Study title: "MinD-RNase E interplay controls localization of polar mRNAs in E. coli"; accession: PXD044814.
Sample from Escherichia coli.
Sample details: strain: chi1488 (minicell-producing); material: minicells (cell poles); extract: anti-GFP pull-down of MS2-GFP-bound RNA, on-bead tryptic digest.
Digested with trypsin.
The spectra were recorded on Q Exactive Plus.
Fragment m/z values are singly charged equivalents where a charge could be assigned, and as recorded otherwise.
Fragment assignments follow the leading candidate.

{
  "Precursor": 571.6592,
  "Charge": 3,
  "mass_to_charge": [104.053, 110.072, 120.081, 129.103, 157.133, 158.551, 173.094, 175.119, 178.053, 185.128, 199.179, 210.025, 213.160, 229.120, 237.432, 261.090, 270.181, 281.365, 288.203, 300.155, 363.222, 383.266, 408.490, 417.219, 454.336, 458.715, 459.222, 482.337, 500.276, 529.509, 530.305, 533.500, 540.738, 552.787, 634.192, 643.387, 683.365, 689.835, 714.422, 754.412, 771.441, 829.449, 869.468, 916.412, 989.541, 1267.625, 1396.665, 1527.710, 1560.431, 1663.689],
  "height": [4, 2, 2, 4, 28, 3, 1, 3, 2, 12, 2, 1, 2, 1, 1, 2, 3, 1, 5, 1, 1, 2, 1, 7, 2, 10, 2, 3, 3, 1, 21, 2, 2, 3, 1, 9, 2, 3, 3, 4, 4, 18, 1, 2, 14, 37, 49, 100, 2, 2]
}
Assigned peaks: 530.305: y4; 829.449: y7; 643.387: y5; 417.219: y3; 754.412: b8-NH3; 771.441: b8; 714.422: y6; 175.119: y1; 500.276: b10++; 683.365: b7-NH3
Peptide matches:
1. QTGKTALAIDAIINQR	90%
PTMs: none | Theoretical neutral mass: 1711.9581 Da | Intensity explained: 19% | Bond coverage: 7 of 15 | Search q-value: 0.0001 | Organism: Escherichia coli